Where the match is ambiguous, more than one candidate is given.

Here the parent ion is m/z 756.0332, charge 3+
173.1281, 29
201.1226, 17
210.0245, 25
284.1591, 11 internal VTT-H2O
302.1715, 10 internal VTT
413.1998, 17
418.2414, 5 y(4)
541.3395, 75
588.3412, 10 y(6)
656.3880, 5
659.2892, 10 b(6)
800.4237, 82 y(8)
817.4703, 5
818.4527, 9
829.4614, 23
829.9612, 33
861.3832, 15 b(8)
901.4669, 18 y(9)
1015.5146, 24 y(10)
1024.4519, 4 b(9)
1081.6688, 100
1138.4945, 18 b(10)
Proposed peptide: RC[Carbamidomethyl]ADGVTTYNLNTPDAVAATR
Match confidence: high, 90%
Calculated monoisotopic mass: 2265.0808 Da
Precursor error: -1.3 ppm
Share of listed intensity explained: 38%
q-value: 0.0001
From protein: Malonyl CoA-acyl carrier protein transacylase (fabD, Q88LL7)
Observed mass: 2265.078 Da

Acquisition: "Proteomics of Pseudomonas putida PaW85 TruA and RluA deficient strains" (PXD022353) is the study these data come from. The sample originates from Pseudomonas putida KT2440. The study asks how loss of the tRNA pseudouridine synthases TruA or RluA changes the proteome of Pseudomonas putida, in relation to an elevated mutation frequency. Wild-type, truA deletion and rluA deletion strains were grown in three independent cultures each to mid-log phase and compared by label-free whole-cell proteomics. Sample conditions: strain: PaW85 (KT2440 isogenic); material: whole cells; genotype: rluA deletion; medium: M9 glucose + casamino acids; time: mid-log phase. Cleavage enzyme: trypsin. Mass spectrometer used: LTQ Orbitrap XL.